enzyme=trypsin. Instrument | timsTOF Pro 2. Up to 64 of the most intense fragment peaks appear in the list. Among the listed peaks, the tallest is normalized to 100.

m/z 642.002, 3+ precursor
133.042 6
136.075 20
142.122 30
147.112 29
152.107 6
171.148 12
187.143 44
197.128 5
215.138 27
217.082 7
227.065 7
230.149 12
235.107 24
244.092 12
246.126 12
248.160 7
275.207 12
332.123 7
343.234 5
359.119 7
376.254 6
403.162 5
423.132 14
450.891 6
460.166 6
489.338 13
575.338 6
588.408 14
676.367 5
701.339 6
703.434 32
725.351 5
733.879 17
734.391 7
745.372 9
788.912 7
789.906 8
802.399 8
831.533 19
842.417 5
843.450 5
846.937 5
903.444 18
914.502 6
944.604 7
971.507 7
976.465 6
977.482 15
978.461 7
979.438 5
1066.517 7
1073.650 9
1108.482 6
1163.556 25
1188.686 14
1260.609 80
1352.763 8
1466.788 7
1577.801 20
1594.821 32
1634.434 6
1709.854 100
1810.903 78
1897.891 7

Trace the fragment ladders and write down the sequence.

The precursor at m/z 642.002, charge 3+, has a neutral mass of 1922.984 Da.

y ladder, read from the C-terminal end, beginning with water plus a proton (19.018):
y1 147.112: +128.094 = K
y2 275.207: +128.095 = K
y3 376.254: +101.047 = T
y4 489.338: +113.084 = L/I
y5 588.408: +99.070 = V
y6 703.434: +115.026 = D
y7 831.533: +128.099 = K
y8 944.604: +113.071 = L/I
y9 1073.650: +129.046 = E
y10 1188.686: +115.036 = D
y12 1466.788: +278.102 = a gap that fits D + Y, or F + M (order open)
y14 1709.854: +243.066 = a gap that fits D + Q, or E + N (order open)
y15 1810.903: +101.049 = T
Spacing between the final y ion and MH+: 113.09 = L/I

Sequence with mass gaps: LT{243.066}{278.102}DELKDVLTKK. Each L may be isoleucine.

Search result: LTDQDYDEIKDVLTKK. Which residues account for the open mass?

- DQ: calculated 243.086, observed 243.066
- DY: calculated 278.090, observed 278.102
Whole peptide: calculated 1922.984 Da, measured 1922.984.

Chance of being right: 99%
Peaks accounted for:
m/z 136.075: imm Y
m/z 147.112: y1
m/z 187.143: a2
m/z 197.128: b2-H2O
m/z 215.138: b2
m/z 217.082: internal-TD
m/z 230.149: internal-TK
m/z 244.092: internal-DQ
m/z 275.207: y2
m/z 343.234: internal-LTK
m/z 359.119: internal-DQD
m/z 376.254: y3
m/z 460.166: internal-TDQD
m/z 489.338: y4
m/z 588.408: y5
m/z 676.367: y11++
m/z 703.434: y6
m/z 733.879: y12++
m/z 788.912: y13-H2O++
m/z 831.533: y7
m/z 944.604: y8
m/z 1073.650: y9
m/z 1188.686: y10
m/z 1466.788: y12
m/z 1577.801: y13-NH3
m/z 1594.821: y13
m/z 1709.854: y14
m/z 1810.903: y15